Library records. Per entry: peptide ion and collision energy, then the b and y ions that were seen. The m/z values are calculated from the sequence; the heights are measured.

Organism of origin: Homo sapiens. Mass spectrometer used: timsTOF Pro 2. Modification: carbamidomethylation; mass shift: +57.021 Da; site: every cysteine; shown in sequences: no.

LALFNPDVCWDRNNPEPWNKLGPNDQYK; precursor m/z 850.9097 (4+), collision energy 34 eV
298.213=84 (b3)
445.281=100 (b4)
467.735=86 (y8^2)
531.783=79 (y9^2)
553.262=91 (y4)
559.324=71 (b5)
730.370=100 (y12^2)
821.379=64 (y7)
843.418=62 (y14^2)
900.439=54 (y15^2)
934.463=64 (y8)
1035.511=28 (y17^2)
1062.558=49 (y9)
1176.601=97 (y10)

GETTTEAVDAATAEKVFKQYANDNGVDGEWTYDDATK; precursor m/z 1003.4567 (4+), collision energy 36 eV
288.119=37 (b3)
319.198=100 (y3)
389.167=25 (b4)
434.225=42 (y4)
490.214=73 (b5)
500.225=71 (y8^2)
549.251=29 (y5)
564.746=33 (y9^2)
593.257=32 (y10^2)
619.257=72 (b6)
650.770=51 (y11^2)
690.294=48 (b7)
700.304=37 (y12^2)
712.315=73 (y6)
728.815=50 (y13^2)
785.836=33 (y14^2)
789.362=51 (b8)
813.362=72 (y7)
843.350=59 (y15^2)
904.389=11 (b9)
975.427=17 (b10)
999.442=98 (y8)
1128.484=31 (y9)
1163.563=13 (b22^2)
1185.506=28 (y10)
1219.033=44 (y21^2)
1268.567=44 (y22^2)
1278.098=36 (b24^2)
1300.533=32 (y11)
1306.609=26 (b25^2)
1332.614=24 (y23^2)
1356.143=31 (b26^2)
1456.623=32 (y13)
1506.689=43 (b29^2)

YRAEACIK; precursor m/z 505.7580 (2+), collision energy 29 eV
260.197=16 (y2)
320.172=9 (b2)
391.209=4 (b3)
420.228=12 (y3)
491.265=10 (y4)
520.251=68 (b4)
591.289=81 (b5)
620.307=12 (y5)
691.344=12 (y6)
751.319=100 (b6)
847.445=12 (y7)
864.403=16 (b7)

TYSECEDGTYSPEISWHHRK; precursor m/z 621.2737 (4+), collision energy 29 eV
265.118=36 (b2)
303.214=47 (y2)
440.273=39 (y3)
481.193=39 (b4)
546.789=45 (y8^2)
577.332=33 (y4)
595.315=100 (y9^2)
638.831=38 (y10^2)
720.363=61 (y11^2)
763.411=26 (y5)
770.266=20 (b6)
770.886=42 (y12^2)
799.397=41 (y13^2)
850.443=23 (y6)
856.911=46 (y14^2)
921.432=39 (y15^2)
942.315=28 (b8)
963.527=17 (y7)
1001.447=43 (y16^2)
1189.623=16 (y9)

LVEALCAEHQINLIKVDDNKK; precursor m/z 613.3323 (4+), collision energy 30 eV
342.202=20 (b3)
359.690=24 (y6^2)
389.251=20 (y3)
413.239=21 (b4)
423.738=42 (y7^2)
480.280=19 (y8^2)
504.278=44 (y4)
536.822=28 (y9^2)
576.279=28 (b10^2)
593.843=34 (y10^2)
619.305=26 (y5)
650.385=52 (y11^2)
689.843=31 (b12^2)
714.414=36 (y12^2)
718.373=33 (y6)
782.944=43 (y13^2)
846.468=100 (y7)
847.465=23 (y14^2)
882.984=30 (y15^2)
959.552=35 (y8)
962.999=78 (y16^2)
1019.541=13 (y17^2)
1055.060=39 (y18^2)
1072.636=21 (y9)
1186.679=21 (y10)
1264.635=15 (b11)
1564.881=5 (y13)